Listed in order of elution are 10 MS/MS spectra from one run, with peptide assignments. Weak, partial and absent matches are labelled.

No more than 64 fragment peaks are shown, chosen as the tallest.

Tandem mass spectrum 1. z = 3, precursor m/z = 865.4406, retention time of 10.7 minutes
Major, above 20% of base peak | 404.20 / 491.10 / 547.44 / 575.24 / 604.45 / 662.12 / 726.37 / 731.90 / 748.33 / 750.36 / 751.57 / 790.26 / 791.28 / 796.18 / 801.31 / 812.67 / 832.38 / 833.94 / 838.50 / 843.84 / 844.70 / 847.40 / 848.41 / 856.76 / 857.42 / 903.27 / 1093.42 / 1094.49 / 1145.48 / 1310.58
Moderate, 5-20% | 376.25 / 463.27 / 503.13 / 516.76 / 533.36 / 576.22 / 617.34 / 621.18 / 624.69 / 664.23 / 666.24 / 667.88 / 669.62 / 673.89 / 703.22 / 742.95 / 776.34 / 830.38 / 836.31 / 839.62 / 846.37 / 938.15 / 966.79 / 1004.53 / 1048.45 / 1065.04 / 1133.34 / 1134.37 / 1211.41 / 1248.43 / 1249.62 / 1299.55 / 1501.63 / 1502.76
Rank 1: [+229.1629]-RFESSSGLPGVDETLSQGQSQR - 99%
PTMs: a TMT 6/10/11-plex tag on the N-terminus | Theoretical neutral mass: 2593.2935 Da | Bonds covered: 10 of 21 | Observed mass: 2593.300 Da | Residues the ladder does not order: R1-F2, S4-L8, P9-V11, G18-R22
Peaks accounted for:
575.24,y5
703.22,y6
790.26,y7
903.27,y8
1004.53,y9
1133.34,y10
1248.43,y11
1501.63,y14
751.57,y14^2+
966.79,y19^2+
533.36,b2
662.12,b3
1093.42,b8
547.44,b8^2+
673.89,b11^2+
796.18,b13^2+
846.37,b14^2+
624.69,y11^2+ or b10^2+
836.31,b5 or y16^2+
791.28,y7 isotope
1249.62,y11 isotope
1502.76,y14 isotope

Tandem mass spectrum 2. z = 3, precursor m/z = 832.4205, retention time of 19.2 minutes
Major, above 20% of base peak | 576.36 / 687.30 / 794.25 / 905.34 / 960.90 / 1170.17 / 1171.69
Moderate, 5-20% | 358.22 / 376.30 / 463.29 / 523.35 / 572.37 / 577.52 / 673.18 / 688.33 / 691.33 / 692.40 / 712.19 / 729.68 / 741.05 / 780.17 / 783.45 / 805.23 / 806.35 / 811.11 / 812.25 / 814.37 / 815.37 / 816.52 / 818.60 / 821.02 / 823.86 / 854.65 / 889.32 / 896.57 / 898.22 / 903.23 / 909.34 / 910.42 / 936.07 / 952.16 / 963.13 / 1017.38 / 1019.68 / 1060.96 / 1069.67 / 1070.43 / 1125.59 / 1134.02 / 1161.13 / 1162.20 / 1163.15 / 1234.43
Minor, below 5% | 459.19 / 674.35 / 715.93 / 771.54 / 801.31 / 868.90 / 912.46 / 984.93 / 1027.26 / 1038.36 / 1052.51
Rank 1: no peptide assigned
Observed mass: 2494.240 Da

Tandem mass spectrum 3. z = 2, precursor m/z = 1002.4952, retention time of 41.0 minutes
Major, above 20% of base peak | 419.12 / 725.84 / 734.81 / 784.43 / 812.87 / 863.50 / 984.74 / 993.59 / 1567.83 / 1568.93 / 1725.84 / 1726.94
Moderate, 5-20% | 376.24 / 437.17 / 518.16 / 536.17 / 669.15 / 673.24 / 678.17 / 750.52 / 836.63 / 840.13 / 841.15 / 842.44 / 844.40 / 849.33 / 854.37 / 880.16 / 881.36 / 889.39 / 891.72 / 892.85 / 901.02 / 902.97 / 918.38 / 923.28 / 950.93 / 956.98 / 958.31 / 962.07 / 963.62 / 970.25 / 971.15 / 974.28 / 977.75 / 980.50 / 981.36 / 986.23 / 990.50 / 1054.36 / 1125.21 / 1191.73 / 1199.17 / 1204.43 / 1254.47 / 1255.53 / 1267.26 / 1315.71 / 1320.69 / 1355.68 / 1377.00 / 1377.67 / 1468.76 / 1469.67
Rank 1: [+229.1629]-LNSEYSMAETLVGTPY - 99%
PTMs: a TMT 6/10/11-plex tag on the N-terminus | Theoretical neutral mass: 2002.9760 Da | Bonds covered: 9 of 15 | Observed mass: 2002.976 Da | Peptide ends: one end was not made by the enzyme | Residues the ladder does not order: L1-E4, A8-E9, G13-T14, P15-Y16
Peaks accounted for:
437.17,y4
536.17,y5
750.52,y7
673.24,b4
836.63,b5
923.28,b6
1054.36,b7
1254.47,b9
1355.68,b10
1468.76,b11
1567.83,b12
1725.84,b14
419.12,y4-H2O
518.16,y5-H2O
993.59,precursor-H2O^2+
1255.53,b9 isotope
1469.67,b11 isotope
1568.93,b12 isotope
1726.94,b14 isotope

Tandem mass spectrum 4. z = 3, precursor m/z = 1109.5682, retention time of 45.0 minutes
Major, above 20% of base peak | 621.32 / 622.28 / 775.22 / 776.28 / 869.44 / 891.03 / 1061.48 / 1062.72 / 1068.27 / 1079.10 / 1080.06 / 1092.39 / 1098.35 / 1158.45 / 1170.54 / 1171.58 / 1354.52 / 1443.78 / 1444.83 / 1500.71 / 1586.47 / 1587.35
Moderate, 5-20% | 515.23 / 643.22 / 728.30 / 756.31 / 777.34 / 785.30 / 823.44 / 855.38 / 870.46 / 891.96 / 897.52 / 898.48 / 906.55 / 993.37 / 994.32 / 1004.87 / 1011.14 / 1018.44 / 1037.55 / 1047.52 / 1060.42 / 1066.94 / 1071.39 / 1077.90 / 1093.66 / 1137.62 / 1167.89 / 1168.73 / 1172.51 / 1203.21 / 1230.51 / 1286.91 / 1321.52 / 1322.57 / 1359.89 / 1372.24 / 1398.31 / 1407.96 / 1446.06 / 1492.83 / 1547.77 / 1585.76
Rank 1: [+229.1629]-VGEAGLLSVDC[+57.0215]SEAGPGALGLEAVSDSGTK[+229.1629] plus a sodium ion in place of a proton (+21.982 Da), site not determined - 40%
Observed mass: 3325.683 Da
Peaks accounted for:
621.32,y4
823.44,y6
993.37,y8
855.38,y16^2+
891.03,y17^2+
1079.10,y20^2+
515.23,b3
643.22,b5
756.31,b6
869.44,b7
1170.54,b10
1167.89,b22^2+
1203.21,b23^2+
1037.55,b9-H2O
622.28,y4 isotope
870.46,b7 isotope

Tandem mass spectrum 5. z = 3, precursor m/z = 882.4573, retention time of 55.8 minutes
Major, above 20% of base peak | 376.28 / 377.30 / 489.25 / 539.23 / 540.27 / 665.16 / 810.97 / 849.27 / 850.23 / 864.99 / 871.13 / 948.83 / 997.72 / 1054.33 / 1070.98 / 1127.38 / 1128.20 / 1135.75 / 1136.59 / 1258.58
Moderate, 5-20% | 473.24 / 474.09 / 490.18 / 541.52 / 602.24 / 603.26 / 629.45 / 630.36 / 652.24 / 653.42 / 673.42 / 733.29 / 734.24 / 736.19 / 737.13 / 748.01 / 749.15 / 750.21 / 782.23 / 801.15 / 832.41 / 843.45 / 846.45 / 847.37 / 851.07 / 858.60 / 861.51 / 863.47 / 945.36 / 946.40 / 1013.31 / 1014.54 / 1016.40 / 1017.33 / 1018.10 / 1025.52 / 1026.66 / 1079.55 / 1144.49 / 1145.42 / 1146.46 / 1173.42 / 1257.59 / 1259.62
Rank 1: [+229.1629]-EVMQEVAQ[+0.9840]LSQFDEELYK[+229.1629] - 55%; [+229.1629]-EVMQEVAQLSQ[+0.9840]FDEELYK[+229.1629] - 20%; [+229.1629]-EVMQ[+0.9840]EVAQLSQFDEELYK[+229.1629] - 10%
These differ only in where the modification sits.
Observed mass: 2644.350 Da
Peaks accounted for, assuming the first:
376.28,y1
539.23,y2
652.24,y3
1025.52,y6
1144.49,y17^2+
846.45,b5
945.36,b6
1016.40,b7
1145.42,b8
1258.58,b9
673.42,b10^2+
810.97,b12^2+
997.72,b15^2+
1054.33,b16^2+
1135.75,b17^2+
377.30,y1 isotope
540.27,y2 isotope
847.37,b5 isotope
1017.33,b7 isotope
1026.66,y6 isotope
1146.46,b8 isotope
1259.62,b9 isotope

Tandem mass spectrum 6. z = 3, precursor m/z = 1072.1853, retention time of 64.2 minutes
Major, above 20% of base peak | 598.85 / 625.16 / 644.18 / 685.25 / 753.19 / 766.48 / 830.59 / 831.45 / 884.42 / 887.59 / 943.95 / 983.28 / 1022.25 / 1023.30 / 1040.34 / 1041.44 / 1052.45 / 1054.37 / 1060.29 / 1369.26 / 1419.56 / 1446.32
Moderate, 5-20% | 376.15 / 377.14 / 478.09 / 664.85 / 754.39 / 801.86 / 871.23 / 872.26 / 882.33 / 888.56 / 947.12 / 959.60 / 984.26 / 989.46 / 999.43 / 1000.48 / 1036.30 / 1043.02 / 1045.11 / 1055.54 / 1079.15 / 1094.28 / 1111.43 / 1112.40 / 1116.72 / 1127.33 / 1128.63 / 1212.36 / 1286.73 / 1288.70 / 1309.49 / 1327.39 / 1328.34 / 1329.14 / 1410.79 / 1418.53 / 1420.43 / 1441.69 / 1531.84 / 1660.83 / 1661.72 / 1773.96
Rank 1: [+229.1629]-QVEVDAQQC[+57.0215]MLEILDTAGTEQFTAMR picked at isotope +1 - 70%
Observed mass: 3213.534 Da (M+1 peak)
Peaks accounted for:
478.09,y4
625.16,y5
753.19,y6
882.33,y7
983.28,y8
1040.34,y9
1111.43,y10
1212.36,y11
1327.39,y12
685.25,b4
871.23,b6
999.43,b7
1127.33,b8
644.18,b9^2+
1418.53,b10
887.59,b13^2+
943.95,b14^2+
1052.45,b16^2+
1309.49,y12-H2O
1043.02,b16-H2O^2+
1419.56,b23^2+ or y25-H2O^2+
754.39,y6 isotope
984.26,y8 isotope
1041.44,y9 isotope
1112.40,y10 isotope

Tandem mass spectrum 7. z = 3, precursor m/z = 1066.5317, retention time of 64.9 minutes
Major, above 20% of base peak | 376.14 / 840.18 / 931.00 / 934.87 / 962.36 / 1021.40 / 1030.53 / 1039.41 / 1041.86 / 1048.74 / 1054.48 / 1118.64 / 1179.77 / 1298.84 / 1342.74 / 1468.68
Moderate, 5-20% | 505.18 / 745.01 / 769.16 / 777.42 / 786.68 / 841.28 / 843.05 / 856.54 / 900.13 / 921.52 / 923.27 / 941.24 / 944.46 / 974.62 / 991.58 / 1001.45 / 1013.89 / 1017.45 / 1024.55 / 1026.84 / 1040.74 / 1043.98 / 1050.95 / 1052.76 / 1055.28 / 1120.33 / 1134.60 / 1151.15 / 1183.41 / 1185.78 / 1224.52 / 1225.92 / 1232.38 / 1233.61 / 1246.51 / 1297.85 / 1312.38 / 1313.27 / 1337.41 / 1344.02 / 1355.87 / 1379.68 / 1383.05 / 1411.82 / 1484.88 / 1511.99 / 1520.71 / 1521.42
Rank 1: [+229.1629]-SSSFSDTLEESSPIAAIFDTENLEK[+229.1629] and a sodium ion in place of a proton (+21.982 Da), position not fixed by the fragments - 40%
Observed mass: 3196.573 Da
Peaks accounted for:
376.14,y1
505.18,y2
962.36,y6
1246.51,y8
856.54,y13^2+
900.13,y14^2+
1179.77,y19^2+
840.18,b6
941.24,b7
1054.48,b8
1183.41,b9
1312.38,b10
1118.64,b19^2+
1233.61,b21^2+
1411.82,b24^2+
944.46,y6-H2O
923.27,b7-H2O
1224.52,b21-H2O^2+
841.28,b6 isotope
1055.28,b8 isotope

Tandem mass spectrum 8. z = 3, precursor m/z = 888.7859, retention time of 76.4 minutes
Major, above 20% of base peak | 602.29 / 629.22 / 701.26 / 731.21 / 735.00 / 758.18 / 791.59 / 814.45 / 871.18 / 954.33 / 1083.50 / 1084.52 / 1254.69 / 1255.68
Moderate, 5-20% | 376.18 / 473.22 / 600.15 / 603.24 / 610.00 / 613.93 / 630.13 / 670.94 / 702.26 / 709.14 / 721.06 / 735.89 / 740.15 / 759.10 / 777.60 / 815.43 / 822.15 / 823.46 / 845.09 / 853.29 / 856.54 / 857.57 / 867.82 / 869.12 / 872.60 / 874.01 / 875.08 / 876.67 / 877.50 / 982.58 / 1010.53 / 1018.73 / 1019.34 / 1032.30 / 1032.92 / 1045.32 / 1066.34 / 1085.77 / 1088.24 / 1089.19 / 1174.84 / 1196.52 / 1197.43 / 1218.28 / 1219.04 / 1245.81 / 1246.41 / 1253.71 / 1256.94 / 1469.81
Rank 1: [+229.1629]-SGVEVLFNELEIPVEEYSFGR + a sodium ion in place of a proton (+21.982 Da) (site open) - 90%
Observed mass: 2663.336 Da
Peaks accounted for:
629.22,y5
758.18,y6
1083.50,y9
1196.52,y10
731.21,y12^2+
982.58,y16^2+
1174.84,y20^2+
473.22,b3
602.29,b4
701.26,b5
814.45,b6
735.00,b11^2+
791.59,b12^2+
954.33,b15^2+
1018.73,b16^2+
1245.81,b20^2+
740.15,y6-H2O
603.24,b4 isotope
630.13,y5 isotope
702.26,b5 isotope
759.10,y6 isotope
815.43,b6 isotope
1084.52,y9 isotope
1197.43,y10 isotope

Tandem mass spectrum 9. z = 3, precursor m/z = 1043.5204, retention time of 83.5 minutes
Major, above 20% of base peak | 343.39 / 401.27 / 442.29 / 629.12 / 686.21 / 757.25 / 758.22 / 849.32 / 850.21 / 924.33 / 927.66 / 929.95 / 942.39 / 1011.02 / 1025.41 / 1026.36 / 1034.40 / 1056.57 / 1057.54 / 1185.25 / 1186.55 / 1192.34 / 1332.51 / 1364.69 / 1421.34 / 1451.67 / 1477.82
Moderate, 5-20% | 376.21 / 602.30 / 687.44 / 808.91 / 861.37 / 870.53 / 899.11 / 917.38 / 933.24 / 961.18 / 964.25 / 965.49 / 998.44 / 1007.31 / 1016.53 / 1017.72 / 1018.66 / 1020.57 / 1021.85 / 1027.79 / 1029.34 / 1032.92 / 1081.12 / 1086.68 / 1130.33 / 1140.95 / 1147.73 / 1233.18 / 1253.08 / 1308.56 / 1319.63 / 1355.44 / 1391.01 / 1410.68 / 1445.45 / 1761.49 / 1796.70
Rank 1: [+229.1629]-IVPFYN[+0.9840]GGNC[+57.0215]VTDEFEEGIQDIILR - 60%; [+229.1629]-IVPFYNGGN[+0.9840]C[+57.0215]VTDEFEEGIQDIILR - 30%
These differ only in where the modification sits.
Observed mass: 3127.539 Da
Peaks accounted for, assuming the first:
401.27,y3
629.12,y5
757.25,y6
870.53,y7
927.66,y8
1056.57,y9
1185.25,y10
1332.51,y11
1140.95,y20^2+
442.29,b2
686.21,b4
849.32,b5
964.25,b6
1192.34,b9
1451.67,b11
1796.70,b14
899.11,b14^2+
1130.33,b18^2+
1186.55,b19^2+
1308.56,b21^2+
1364.69,b22^2+
1421.34,b23^2+
1477.82,b24^2+
1027.79,b16-H2O^2+
1355.44,b22-H2O^2+
758.22,y6 isotope
850.21,b5 isotope

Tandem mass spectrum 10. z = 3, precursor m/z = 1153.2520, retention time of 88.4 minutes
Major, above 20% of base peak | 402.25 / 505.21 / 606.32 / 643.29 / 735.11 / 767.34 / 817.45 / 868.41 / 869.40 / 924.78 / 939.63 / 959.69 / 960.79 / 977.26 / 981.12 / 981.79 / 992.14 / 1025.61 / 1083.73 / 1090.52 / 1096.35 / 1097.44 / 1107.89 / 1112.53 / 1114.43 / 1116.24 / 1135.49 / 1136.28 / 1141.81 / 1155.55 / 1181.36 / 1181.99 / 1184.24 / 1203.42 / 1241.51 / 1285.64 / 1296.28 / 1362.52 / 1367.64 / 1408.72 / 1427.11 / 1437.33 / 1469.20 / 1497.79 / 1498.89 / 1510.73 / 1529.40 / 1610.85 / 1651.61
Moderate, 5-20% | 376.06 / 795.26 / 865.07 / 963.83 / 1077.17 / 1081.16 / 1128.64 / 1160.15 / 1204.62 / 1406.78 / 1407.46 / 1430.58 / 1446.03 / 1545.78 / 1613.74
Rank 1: [+229.1629]-GDLQPQLDSALQDVNDMYLLLEETEK[+229.1629] with a sodium ion in place of a proton (+21.982 Da) (unlocalised) - 90%
Observed mass: 3456.734 Da
Peaks accounted for:
376.06,y1
505.21,y2
606.32,y3
735.11,y4
977.26,y6
1090.52,y7
1203.42,y8
1497.79,y10
924.78,y13^2+
981.79,y14^2+
1181.99,y18^2+
402.25,b2
643.29,b4
868.41,b6
1096.35,b8
1367.64,b11
1610.85,b13
981.12,b16^2+
1241.51,b20^2+
1362.52,b22^2+
1427.11,b23^2+
1155.55,a9
1097.44,b8 isotope
1204.62,y8 isotope
1498.89,y10 isotope

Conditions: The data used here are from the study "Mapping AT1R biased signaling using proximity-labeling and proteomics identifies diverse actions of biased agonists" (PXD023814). Sample organism: Homo sapiens. Experimental condition: material: cells (streptavidin-enriched proximity-labeled proteins); genotype: doxycycline-inducible AT1R-APEX overexpression; extract: biotin-streptavidin enrichment; method: TMT multiplexed labeling, Orbitrap. Digestion protease: trypsin. Frag. method: CID. Fragment masses are of low resolution, good to about 0.5 m/z.